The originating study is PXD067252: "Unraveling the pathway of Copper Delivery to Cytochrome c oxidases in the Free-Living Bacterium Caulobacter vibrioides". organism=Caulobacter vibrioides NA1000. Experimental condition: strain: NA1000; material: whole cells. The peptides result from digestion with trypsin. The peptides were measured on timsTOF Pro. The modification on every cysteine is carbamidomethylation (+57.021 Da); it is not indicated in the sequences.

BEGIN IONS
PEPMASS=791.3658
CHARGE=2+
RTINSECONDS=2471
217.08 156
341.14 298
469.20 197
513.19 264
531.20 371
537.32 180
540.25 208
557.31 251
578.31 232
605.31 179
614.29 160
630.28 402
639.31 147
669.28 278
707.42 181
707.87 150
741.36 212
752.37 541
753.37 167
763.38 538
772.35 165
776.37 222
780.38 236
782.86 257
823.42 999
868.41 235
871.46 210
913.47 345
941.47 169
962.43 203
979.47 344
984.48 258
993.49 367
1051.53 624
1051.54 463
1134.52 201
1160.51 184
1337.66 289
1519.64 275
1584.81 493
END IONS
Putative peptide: DETGGAVEAFELMGR (confidence 90%)
Calculated mass: 1580.7141 Da
Intensity explained: 35%
Backbone bonds with an ion: 6 of 14
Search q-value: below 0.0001
Protein match: FAD/FMN-containing dehydrogenase (CCNA_03500, A0A0H3CD86)
Position in protein: 244-258
Organism: Caulobacter vibrioides
Observed mass: 1580.717 Da
Order taken from the database: D1-E2, T3-A6, E11-R15
Annotation:
605.31	y(5)
752.37	y(6)
823.42	y(7)
1051.53	y(9)
1337.66	y(13)
531.20	b(6)
630.28	b(7)
513.19	b(6)-18
217.08	a(2)
782.86	prec-17^2+